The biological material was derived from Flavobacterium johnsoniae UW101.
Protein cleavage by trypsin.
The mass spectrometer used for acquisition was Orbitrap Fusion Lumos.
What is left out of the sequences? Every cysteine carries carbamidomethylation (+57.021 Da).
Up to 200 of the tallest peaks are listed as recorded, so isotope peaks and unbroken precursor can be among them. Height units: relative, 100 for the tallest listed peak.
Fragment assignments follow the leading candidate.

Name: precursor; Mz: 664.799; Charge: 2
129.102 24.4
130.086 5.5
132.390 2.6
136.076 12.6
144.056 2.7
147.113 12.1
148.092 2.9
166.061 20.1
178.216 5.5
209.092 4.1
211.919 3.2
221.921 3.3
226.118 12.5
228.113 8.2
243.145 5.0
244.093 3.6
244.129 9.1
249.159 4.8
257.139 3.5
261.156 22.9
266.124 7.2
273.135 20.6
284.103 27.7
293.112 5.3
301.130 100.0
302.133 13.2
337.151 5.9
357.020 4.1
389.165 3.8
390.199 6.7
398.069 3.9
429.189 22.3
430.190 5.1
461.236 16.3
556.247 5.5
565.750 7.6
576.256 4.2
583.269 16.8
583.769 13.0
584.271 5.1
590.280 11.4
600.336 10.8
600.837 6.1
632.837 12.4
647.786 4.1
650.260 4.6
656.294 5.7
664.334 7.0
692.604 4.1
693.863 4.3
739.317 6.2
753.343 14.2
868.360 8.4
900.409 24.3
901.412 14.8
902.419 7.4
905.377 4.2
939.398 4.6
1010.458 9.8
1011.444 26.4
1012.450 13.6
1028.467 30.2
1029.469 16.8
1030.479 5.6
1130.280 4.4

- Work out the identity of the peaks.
  y(1) +K = 147.113; y(2) +N = 261.156; y(3) +E = 390.199; y(4) +A = 461.236; y(5) +E = 590.280; y(6) +Y = 753.343; y(7) +F = 900.409; y(8) +Q = 1028.467; y(9)(2+) +H = 583.269; b(2) +YH = 301.130; b(3) +Q = 429.189; b(4) +F = 576.256; b(5) +Y = 739.317; b(6) +E = 868.360; b(7) +A = 939.398; y(1)-18 = 129.102; y(1)-17 = 130.086; y(2)-18 = 243.145; y(2)-17 = 244.129; y(8)-18 = 1010.458; y(8)-17 = 1011.444; a(2) = 273.135; int EN = 244.093; int HQ = 266.124; int YE = 293.112; Imm-Y = 136.076; b(2) iso1 = 302.133; b(3) iso1 = 430.190; y(9)(2+) iso1 = 583.769; y(9)(2+) iso2 = 584.271; y(7) iso1 = 901.412; y(7) iso2 = 902.419; y(8)-17 iso1 = 1012.450; y(8) iso1 = 1029.469; y(8) iso2 = 1030.479

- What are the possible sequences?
  1. YHQFYEAENK [confident]

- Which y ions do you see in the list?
  y1, y2, y3, y4, y5, y6, y7, y8 and y9.

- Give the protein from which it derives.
  GTP cyclohydrolase 1 type 2 homolog (Fjoh_0233, A5FNE9), residues 310 to 319.